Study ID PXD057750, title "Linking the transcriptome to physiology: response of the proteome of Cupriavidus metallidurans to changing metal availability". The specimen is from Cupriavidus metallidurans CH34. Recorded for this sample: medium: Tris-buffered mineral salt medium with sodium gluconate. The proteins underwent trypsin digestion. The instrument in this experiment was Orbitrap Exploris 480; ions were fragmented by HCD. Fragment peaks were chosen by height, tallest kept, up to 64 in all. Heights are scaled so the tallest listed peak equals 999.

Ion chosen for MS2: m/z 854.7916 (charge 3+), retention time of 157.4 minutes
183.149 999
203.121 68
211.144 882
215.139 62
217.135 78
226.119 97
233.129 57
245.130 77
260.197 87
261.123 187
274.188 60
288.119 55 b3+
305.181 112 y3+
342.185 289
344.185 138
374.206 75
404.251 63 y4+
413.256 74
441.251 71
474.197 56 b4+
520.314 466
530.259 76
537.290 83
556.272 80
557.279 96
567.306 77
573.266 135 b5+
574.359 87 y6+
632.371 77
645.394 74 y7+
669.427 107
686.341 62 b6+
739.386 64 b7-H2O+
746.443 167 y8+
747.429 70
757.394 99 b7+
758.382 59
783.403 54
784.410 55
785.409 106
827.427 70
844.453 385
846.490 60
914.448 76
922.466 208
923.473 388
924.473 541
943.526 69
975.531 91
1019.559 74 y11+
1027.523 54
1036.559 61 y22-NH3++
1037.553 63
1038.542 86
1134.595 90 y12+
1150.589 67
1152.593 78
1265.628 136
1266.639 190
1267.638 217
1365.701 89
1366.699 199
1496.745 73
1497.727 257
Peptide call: TGEWVLAIGSPFGLDSSVTAGIVSAK
How sure: 0.90
PTMs: none; Molecular formula: C116H184N28O37; Theoretical neutral mass: 2561.3377 Da; Precursor mass error: +5.9 ppm; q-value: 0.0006; Source protein: Probable periplasmic serine endoprotease DegP-like (mucD, Q1LKM7); Location: 188-213; Protein's organism: Cupriavidus metallidurans; Observed mass: 2561.353 Da; Residues the ladder does not order: T1-E3, I8-L14, S16-V18, G21-I22, S24-K26